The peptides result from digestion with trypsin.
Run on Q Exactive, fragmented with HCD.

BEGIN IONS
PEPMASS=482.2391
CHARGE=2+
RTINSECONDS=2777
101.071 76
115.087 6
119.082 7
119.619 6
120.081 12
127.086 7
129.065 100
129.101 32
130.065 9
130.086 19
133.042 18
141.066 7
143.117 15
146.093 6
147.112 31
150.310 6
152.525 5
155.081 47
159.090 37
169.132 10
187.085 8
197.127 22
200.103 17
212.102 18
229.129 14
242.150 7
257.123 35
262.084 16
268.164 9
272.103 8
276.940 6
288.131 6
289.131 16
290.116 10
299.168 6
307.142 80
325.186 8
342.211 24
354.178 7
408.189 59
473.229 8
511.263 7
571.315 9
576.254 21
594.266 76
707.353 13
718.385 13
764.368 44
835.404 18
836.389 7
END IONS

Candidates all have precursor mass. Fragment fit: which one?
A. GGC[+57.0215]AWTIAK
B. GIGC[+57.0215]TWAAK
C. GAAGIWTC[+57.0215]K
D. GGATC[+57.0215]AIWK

Chosen: C (GAAGIWTC[+57.0215]K). Matches among the b and y ions: 1 for A, 1 for B, 11 for C and 1 for D.

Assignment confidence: high, 99%
Assignments: {"101.071": "a2", "129.065": "b2", "129.101": "y1-H2O", "130.086": "y1-NH3", "133.042": "Imm-C(cam)", "147.112": "y1", "159.090": "Imm-W", "200.103": "b3", "229.129": "a4", "242.150": "internal AGI", "257.123": "b4", "262.084": "internal TC[+57.0215]", "288.131": "internal WT", "289.131": "y2-H2O", "290.116": "y2-NH3", "307.142": "y2", "354.178": "y5++", "408.189": "y3", "473.229": "prec-H2O++", "576.254": "y4-H2O", "594.266": "y4", "707.353": "y5", "764.368": "y6", "835.404": "y7"}